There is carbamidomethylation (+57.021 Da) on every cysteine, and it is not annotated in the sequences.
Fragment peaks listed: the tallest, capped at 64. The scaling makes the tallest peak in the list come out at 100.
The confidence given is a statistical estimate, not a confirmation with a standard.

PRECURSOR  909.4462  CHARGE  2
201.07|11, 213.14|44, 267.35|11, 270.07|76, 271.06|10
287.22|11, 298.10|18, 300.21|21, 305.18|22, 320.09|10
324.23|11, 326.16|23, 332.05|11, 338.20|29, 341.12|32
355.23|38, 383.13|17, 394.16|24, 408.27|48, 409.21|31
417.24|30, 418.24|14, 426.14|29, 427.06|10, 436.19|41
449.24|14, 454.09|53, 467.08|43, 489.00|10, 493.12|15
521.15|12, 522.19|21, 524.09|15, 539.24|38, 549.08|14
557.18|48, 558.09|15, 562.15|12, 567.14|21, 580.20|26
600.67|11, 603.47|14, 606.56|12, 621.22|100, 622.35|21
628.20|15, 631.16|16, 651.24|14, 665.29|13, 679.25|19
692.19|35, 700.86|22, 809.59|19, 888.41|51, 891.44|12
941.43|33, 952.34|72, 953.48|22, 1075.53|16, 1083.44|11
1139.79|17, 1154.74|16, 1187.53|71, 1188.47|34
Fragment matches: 621.22 is y5, 952.34 is y8, 454.09 is b5, 436.19 is b5-18, 539.24 is a6, 692.19 is y6, 426.14 is a5, 953.48 is y8 isotope, 567.14 is b6, 622.35 is y5 isotope, 524.09 is y4, 549.08 is b6-18, 1083.44 is y9
Candidate peptides:
1. LAGPDIPAMPYAPTM[Oxidation]EK: 0.99
Modified residues: oxidation on M15 | Formula: C81H128N18O25S2 | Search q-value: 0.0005 | Source protein: 2-oxoisovalerate dehydrogenase subunit beta (bfmBAB, P37941) | Position in protein: 292-308 | Taxon: Bacillus subtilis

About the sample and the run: The sample analysed here came from Bacillus subtilis subsp. subtilis NCIB 3610 = ATCC 6051 = DSM 10. Experimental condition: strain: NCIB 3610; material: pellicle biofilm cells; time: 28 h. The protease used was trypsin. Which fragmentation method? HCD. Low-resolution MS/MS; allow 0.5 m/z on fragment masses.